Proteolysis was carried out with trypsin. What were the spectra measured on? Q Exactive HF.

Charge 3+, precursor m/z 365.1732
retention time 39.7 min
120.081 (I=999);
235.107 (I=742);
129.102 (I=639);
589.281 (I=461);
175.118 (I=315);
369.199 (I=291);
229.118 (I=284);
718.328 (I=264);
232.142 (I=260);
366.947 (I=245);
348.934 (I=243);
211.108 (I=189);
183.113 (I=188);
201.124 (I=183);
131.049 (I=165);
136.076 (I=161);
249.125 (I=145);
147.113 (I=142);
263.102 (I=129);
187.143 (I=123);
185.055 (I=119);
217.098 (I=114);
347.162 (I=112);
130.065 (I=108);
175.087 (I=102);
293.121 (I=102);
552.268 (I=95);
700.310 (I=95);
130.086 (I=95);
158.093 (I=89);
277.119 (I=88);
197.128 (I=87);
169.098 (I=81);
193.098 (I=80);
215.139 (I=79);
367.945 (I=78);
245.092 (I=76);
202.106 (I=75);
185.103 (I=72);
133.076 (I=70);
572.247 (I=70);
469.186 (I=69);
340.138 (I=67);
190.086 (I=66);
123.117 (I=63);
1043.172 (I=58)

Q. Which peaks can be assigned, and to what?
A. 120.081 F immonium | 136.076 Y immonium | 158.093 y1-17 | 175.118 y1 | 185.103 y3(2+) | 201.124 a2 | 211.108 b2-18 | 229.118 b2 | 232.142 y2 | 235.107 int. DF-28 | 249.125 int. FE-28 | 263.102 int. DF | 277.119 int. FE | 369.199 y3 | 589.281 y5 | 700.310 y6-18 | 718.328 y6

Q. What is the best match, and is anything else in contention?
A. LDFEGYHGR
Confidence: very high, 99%

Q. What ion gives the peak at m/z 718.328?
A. The signal at m/z 718.328 corresponds to y6, namely the last 6 residues (EGYHGR), charge 1+.

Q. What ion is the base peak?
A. Peak m/z 120.081 -> F immonium: the immonium ion of phenylalanine.

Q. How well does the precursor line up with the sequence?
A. The expected m/z is 365.1736, making the error -1.0 ppm.

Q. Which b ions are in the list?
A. b2.